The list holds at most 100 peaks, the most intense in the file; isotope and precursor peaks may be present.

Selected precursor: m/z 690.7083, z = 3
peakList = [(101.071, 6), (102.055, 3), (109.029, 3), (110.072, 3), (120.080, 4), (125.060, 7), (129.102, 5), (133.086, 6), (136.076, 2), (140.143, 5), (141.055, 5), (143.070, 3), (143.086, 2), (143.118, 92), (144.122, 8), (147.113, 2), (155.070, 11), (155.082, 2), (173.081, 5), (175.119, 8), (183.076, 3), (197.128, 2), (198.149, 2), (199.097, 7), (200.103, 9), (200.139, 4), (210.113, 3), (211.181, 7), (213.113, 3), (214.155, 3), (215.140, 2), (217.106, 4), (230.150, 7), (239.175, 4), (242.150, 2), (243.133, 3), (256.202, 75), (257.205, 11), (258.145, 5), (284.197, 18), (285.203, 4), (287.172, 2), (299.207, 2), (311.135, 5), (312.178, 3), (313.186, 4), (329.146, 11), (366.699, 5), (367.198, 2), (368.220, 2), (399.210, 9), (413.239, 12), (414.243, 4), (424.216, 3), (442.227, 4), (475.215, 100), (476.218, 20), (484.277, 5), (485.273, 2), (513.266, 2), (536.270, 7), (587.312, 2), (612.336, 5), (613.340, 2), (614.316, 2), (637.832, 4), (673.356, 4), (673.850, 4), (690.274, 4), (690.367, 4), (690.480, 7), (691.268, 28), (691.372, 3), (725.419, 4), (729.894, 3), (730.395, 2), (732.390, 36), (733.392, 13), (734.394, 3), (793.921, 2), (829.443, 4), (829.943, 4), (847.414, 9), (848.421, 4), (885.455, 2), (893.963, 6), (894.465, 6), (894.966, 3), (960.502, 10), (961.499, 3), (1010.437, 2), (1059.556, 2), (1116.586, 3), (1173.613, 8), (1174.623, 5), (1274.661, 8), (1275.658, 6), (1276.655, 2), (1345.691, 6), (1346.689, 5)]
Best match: [Carbamidomethyl]-LLEAQIATGGVIDPVHSHR
Reliability: 0.85
Alternatives: anything else 0.15
Modified residues: carbamidomethylation on the N-terminus; Chemical formula: C90H148N28O28; Precursor mass error: +0.6 ppm; Bonds covered: 15 of 18; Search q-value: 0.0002; Order taken from the database: L1-L2, G10-V11, P14-V15
Fragment annotation:
mz,ion
143.118,a1
256.202,a2
732.390,y6
284.197,b2
733.392,y6 isotope
413.239,b3
329.146,EAQ internal
257.205,a2 isotope
960.502,y8
200.103,AQ internal
847.414,y7
399.210,y3
175.119,y1
1173.613,y11
1274.661,y12
144.122,a1 isotope
536.270,y4
1345.691,y13
1275.658,y12 isotope
893.963,y17^2+
894.465,y17^2+ isotope
101.071,Imm-Q
311.135,EAQ-H2O internal
612.336,b5
1174.623,y11 isotope
484.277,b4
1346.689,y13 isotope
366.699,y6^2+
829.443,y16^2+
313.186,AQI internal
673.356,y13^2+
414.243,b3 isotope
848.421,y7 isotope
637.832,y12^2+
442.227,LEAQ internal
285.203,b2 isotope
725.419,b6
829.943,y16^2+ isotope
894.966,y17^2+ 2nd isotope
961.499,y8 isotope
729.894,y14^2+
214.155,QI-CO internal
424.216,y7^2+
110.072,Imm-H
734.394,y6 2nd isotope
312.178,y2
1116.586,y10
243.133,LE internal
102.055,Imm-E
613.340,b5 isotope
730.395,y14^2+ isotope
197.128,PV internal
793.921,y15^2+
885.455,y17-NH3^2+
1276.655,y12 2nd isotope
215.140,LE-CO internal
587.312,y11^2+
242.150,QI internal
367.198,y6^2+ isotope

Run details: The biological source of the sample is Homo sapiens. The sample: material: skin stratum corneum (tape strip); clinical group: normal skin. The protease here was trypsin. Instrument = Q Exactive; fragmentation = HCD.